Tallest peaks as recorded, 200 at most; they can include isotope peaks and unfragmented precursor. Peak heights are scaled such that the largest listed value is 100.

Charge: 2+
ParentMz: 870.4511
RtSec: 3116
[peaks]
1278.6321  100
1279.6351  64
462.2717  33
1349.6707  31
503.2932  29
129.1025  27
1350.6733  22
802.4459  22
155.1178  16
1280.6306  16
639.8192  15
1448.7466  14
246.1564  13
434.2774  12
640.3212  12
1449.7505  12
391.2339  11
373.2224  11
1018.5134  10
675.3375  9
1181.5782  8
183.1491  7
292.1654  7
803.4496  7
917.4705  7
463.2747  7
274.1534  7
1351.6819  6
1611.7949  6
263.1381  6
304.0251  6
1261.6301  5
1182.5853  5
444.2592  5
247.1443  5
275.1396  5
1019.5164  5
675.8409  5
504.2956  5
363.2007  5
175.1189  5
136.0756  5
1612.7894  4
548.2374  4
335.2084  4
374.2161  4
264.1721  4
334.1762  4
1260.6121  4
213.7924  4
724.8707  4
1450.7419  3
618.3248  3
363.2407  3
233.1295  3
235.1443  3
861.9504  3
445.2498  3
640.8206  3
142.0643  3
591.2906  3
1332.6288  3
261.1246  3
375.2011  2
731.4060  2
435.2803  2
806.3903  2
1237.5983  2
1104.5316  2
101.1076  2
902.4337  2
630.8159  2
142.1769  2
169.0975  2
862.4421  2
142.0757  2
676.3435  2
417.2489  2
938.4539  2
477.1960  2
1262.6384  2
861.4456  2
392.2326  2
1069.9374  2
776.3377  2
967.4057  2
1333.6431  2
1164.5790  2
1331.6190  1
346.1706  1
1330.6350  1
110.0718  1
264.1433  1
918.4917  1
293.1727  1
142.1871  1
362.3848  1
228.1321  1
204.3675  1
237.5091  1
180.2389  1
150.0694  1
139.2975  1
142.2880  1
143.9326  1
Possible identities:
* KYVAPYTDAIDKEAR | almost certain
Modifications: none
Precursor error: -0.8 ppm
Intensity explained: 83%
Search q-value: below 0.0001
From protein: Acyl-CoA dehydrogenase (HCBAA847_0506, A0AAI8QGJ6)
Protein positions: 17-31
Precursor neutral mass: 1738.888 Da
Residues whose order the peaks leave open: none
Explained peaks:
  1278.63 y(11)
  1279.64 y(11) iso1
  462.27 b(4)
  1349.67 y(12)
  503.29 y(4)
  1350.67 y(12) iso1
  802.45 y(7)
  1280.63 y(11) iso2
  639.82 y(11)++
  1448.75 y(13)
  246.16 y(2)
  434.28 a(4)
  640.32 y(11)++ iso1
  1449.75 y(13) iso1
  391.23 b(3)
  373.22 b(3)-H2O
  1018.51 y(9)
  675.34 y(12)++
  1181.58 y(10)
  292.17 b(2)
  803.45 y(7) iso1
  917.47 y(8)
  463.27 b(4) iso1
  274.15 b(2)-H2O
  1351.68 y(12) iso2
  1611.79 y(14)
  263.14 YV internal
  1182.59 y(10) iso1
  444.26 b(4)-H2O
  275.14 b(2)-NH3
  1019.52 y(9) iso1
  675.84 y(12)++ iso1
  504.30 y(4) iso1
  175.12 y(1)
  136.08 Imm-Y
  1612.79 y(14) iso1
  548.24 PYTDA internal
  264.17 a(2)
  334.18 YVA internal
  1260.61 y(11)-H2O
  724.87 y(13)++
  1450.74 y(13) iso2
  618.32 y(5)
  363.24 a(3)
  233.13 PY-CO internal
  235.14 YV-CO internal
  861.95 prec-NH3++
  445.25 b(4)-NH3
  640.82 y(11)++ iso2
  591.29 y(10)++
  1332.63 y(12)-NH3
  261.12 PY internal
  375.20 y(3)
  731.41 y(6)
  435.28 a(4) iso1
  1237.60 b(11)
  101.11 a(1)
  630.82 y(11)-H2O++
  169.10 AP internal
  676.34 y(12)++ iso2
  938.45 b(8)
  477.20 PYTD internal
  861.45 prec-H2O++
  1333.64 y(12)-NH3 iso1
  264.14 YV internal iso1

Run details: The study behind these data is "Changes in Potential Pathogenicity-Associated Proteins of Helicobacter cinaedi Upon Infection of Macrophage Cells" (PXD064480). This sample is of Helicobacter cinaedi CCUG 18818 = ATCC BAA-847 origin. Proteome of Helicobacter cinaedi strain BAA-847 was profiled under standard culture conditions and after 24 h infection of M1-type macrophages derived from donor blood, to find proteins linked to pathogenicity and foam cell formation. Recorded for this sample: strain: ATCC BAA-847. Protease: trypsin. The mass spectrometer was Q Exactive HF.